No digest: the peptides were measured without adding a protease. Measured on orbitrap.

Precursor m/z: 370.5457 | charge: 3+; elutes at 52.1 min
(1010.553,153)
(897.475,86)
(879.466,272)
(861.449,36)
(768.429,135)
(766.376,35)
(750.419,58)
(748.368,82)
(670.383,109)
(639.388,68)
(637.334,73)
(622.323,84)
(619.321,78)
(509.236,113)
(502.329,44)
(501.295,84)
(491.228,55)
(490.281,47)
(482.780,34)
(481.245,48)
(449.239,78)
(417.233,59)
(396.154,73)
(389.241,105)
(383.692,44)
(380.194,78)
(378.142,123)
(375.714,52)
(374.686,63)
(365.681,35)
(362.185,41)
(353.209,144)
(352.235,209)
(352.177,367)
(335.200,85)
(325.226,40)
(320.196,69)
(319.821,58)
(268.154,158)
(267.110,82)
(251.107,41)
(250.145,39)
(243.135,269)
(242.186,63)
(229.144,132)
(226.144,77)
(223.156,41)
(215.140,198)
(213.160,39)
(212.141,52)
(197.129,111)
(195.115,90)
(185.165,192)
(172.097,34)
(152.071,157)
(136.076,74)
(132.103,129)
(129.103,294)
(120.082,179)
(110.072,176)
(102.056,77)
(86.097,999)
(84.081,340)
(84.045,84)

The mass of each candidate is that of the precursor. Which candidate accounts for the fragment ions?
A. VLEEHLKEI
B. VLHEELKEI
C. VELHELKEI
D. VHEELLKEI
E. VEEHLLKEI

A; VLEEHLKEI. Matching the b and y ions to the spectrum gives 10 for A, 7 for B, 5 for C, 4 for D and 4 for E.

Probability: 99%
Marked peaks:
mz,ion
84.05,E-H2O immonium
84.08,K-NH3 immonium
86.10,L/I immonium
102.06,E immonium
110.07,H immonium
132.10,y1+
185.17,a2+
213.16,b2+
243.14,y2-H2O+
320.20,y5++
362.19,internal EHL-H2O
375.71,y6-H2O++
378.14,internal EEH-H2O
380.19,internal EHL
389.24,y3+
396.15,internal EEH
449.24,y7++
502.33,y4+
509.24,internal LEEH
639.39,y5+
750.42,y6-H2O+
768.43,y6+
879.47,y7-H2O+
897.48,y7+
1010.55,y8+